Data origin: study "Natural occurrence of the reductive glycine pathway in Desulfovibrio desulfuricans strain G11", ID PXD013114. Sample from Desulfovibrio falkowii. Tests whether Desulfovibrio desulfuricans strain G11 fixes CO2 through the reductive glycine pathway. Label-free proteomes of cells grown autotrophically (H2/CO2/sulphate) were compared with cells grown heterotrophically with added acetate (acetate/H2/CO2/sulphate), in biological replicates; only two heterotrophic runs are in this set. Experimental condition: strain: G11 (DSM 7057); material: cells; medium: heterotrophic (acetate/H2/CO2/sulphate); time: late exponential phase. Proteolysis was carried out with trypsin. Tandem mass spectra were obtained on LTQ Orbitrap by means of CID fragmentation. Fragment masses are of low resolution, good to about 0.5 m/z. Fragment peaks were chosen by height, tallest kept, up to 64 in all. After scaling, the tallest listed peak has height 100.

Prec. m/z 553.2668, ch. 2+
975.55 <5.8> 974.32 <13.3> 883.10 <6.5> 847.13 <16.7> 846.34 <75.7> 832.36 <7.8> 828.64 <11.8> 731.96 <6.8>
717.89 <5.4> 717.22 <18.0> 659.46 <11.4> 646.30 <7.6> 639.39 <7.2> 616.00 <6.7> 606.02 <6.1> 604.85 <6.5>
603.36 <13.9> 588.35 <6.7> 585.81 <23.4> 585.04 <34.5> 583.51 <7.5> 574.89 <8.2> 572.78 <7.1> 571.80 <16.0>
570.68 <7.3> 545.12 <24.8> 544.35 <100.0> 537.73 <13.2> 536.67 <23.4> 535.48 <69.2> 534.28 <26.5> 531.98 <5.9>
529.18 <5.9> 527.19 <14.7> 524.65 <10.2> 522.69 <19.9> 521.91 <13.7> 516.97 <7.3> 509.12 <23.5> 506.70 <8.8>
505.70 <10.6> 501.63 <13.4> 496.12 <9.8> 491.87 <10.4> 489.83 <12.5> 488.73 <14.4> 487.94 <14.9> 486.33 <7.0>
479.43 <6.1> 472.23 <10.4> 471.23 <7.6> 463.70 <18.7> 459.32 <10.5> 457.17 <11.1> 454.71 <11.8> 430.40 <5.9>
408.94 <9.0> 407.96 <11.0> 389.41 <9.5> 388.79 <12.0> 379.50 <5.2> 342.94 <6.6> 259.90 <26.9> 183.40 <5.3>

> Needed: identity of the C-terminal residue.
K, that is, lysine.

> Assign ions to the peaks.
846.34: y8
974.32: y9
487.94: y9 2+
259.90: b2
585.04: b5-H2O
388.79: b3 or y4
717.22: y7 or b6
544.35: precursor-H2O 2+

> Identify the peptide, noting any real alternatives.
MQETINGNAK (confidence 0.98)